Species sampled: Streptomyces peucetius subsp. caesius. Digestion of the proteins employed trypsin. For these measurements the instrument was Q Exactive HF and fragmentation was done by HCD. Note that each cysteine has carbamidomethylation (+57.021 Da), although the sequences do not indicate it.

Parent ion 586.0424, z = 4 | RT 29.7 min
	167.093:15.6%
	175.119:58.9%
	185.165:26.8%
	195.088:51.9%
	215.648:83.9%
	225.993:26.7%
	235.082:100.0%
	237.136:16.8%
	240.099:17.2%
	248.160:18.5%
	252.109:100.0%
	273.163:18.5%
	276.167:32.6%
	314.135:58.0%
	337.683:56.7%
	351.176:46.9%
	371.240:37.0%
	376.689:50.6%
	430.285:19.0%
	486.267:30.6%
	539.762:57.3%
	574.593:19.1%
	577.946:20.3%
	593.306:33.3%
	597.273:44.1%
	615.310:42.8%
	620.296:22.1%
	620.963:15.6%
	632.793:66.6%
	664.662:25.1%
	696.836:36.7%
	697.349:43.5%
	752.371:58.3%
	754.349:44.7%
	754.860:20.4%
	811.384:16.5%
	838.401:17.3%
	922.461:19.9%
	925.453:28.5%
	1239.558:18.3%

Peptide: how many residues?
It has 20 residues.

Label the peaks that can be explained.
y1 175.12; y3^2 215.65; b2-NH3 235.08; HV internal 237.14; b2 252.11; y4^2 273.16; y5^2 337.68; b3 351.18; y3 430.29; y9^2 539.76; b5 593.31; y10^2 597.27; y11^2 632.79; y12^2 696.84; y18^3 697.35; y13^2 754.35

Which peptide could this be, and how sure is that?
NHVLEQLDKADSTTDEDVRR
Estimated confidence: 0.99
Another precursor seems to contribute: GHHWGMEAVHEDVPR, charge 3, m/z 586.27; its peaks: b2 195.09; y3 371.24; y4 486.27; y5 615.31; y6 752.37